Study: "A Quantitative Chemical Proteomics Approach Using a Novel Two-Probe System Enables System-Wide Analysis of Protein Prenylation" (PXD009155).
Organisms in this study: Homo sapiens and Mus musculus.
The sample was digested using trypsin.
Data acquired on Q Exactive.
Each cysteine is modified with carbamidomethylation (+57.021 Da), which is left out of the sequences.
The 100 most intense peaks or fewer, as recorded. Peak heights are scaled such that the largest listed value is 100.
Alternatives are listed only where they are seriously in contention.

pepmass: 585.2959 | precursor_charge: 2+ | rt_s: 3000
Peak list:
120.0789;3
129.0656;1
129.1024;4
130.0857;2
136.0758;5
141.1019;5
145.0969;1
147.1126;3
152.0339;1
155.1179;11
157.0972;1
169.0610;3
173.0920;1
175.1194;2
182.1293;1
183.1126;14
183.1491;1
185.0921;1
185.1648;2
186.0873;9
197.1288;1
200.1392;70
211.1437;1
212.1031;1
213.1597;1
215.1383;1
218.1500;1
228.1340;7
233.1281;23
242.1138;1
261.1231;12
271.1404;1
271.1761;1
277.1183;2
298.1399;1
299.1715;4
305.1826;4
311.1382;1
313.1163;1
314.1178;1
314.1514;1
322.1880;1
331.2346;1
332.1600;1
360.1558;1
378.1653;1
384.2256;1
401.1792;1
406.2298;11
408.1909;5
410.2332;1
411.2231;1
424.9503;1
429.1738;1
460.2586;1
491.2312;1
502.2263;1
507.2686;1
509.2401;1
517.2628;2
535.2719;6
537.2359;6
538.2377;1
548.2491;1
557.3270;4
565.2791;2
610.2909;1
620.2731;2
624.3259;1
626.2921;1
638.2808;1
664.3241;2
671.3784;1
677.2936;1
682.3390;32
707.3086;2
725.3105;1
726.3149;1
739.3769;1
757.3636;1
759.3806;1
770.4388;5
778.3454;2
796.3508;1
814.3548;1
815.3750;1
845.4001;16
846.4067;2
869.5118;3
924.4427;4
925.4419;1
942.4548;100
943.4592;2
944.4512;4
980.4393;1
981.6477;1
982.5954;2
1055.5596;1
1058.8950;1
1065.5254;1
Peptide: NIPYFETSAK - confident, 99%
PTMs: none
Theoretical neutral mass: 1168.5764 Da
Mass error: +0.7 ppm
Share of listed intensity explained: 75%
Species: Homo sapiens
Neutral mass: 1168.577 Da
Peptide ends: one end was not made by the enzyme
Order not shown by the fragments: N1-I2
Assignments: 147.1126 = y1+, 218.1500 = y2+, 305.1826 = y3+, 406.2298 = y4+, 535.2719 = y5+, 682.3390 = y6+, 845.4001 = y7+, 942.4548 = y8+, 228.1340 = b2+, 129.1024 = y1-H2O+, 130.0857 = y1-NH3+, 517.2628 = y5-H2O+, 664.3241 = y6-H2O+, 924.4427 = y8-H2O+, 200.1392 = a2+, 183.1491 = internal-IP-CO, 211.1437 = internal-IP, 233.1281 = internal-PY-CO, 261.1231 = internal-PY, 277.1183 = internal-FE, 311.1382 = internal-YF, 360.1558 = internal-FET-H2O, 378.1653 = internal-FET, 408.1909 = internal-PYF, 537.2359 = internal-PYFE, 638.2808 = internal-PYFET, 725.3105 = internal-PYFETS, 120.0789 = immonium F, 136.0758 = immonium Y, 538.2377 = internal-PYFE isotope, 726.3149 = internal-PYFETS isotope, 846.4067 = y7+ isotope, 925.4419 = y8-H2O+ isotope, 943.4592 = y8+ isotope